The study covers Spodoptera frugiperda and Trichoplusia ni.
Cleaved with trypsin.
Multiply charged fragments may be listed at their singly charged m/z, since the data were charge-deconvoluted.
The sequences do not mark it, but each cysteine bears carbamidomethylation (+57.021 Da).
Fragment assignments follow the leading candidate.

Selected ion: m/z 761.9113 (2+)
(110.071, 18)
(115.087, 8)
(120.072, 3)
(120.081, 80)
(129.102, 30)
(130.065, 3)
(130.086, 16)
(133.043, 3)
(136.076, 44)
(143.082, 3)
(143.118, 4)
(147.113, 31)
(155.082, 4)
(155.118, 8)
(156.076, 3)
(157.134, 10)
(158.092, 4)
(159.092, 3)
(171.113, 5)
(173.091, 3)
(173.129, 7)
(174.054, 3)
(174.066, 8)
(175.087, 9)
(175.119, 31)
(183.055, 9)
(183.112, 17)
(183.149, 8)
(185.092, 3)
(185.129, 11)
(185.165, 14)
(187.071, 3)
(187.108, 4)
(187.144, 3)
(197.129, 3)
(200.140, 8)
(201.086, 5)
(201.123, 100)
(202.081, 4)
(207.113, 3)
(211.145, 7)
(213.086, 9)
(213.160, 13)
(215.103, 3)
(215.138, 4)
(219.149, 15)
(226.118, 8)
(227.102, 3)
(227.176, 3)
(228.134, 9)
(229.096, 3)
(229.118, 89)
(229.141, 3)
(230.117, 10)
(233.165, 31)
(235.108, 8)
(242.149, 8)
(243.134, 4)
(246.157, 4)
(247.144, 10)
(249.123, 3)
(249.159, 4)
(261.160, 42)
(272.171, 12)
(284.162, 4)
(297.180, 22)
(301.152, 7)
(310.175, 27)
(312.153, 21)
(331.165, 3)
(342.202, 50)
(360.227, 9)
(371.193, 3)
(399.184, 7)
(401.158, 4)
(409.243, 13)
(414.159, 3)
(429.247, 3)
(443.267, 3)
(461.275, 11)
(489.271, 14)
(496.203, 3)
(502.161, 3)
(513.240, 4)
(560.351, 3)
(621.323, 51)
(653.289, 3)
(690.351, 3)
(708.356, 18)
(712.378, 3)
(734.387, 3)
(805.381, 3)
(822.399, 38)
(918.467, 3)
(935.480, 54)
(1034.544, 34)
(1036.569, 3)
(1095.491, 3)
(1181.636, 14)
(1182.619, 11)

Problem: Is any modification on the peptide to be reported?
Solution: Yes. To report: deamidation on N1.

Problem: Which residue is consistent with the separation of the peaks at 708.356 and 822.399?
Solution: The observed gap, 114.043, agrees with the residue mass of asparagine (N), 114.043.

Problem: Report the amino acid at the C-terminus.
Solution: Lysine, K.

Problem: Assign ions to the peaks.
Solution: [(120.081, "immonium F"), (129.102, "y1-H2O"), (130.086, "y1-NH3"), (136.076, "immonium Y"), (147.113, "y1"), (185.092, "SP internal"), (185.165, "VI-CO internal"), (187.108, "DV-CO internal"), (200.140, "IN-CO internal"), (201.123, "a2"), (202.081, "NS internal"), (213.086, "PD internal"), (213.160, "VI internal"), (215.103, "DV internal"), (219.149, "FV-CO internal"), (227.176, "IL internal"), (228.134, "IN internal"), (229.118, "b2"), (233.165, "LF-CO internal"), (247.144, "FV internal"), (261.160, "LF internal"), (310.175, "y2"), (312.153, "PDV internal"), (342.202, "b3"), (360.227, "LFV internal"), (409.243, "y3"), (414.159, "NSPD internal"), (461.275, "a4"), (489.271, "b4"), (621.323, "y5"), (690.351, "y6-H2O"), (708.356, "y6"), (822.399, "y7"), (935.480, "y8"), (1034.544, "y9")]

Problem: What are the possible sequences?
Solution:
1. N(deam)ILFVINSPDVYK, 0.99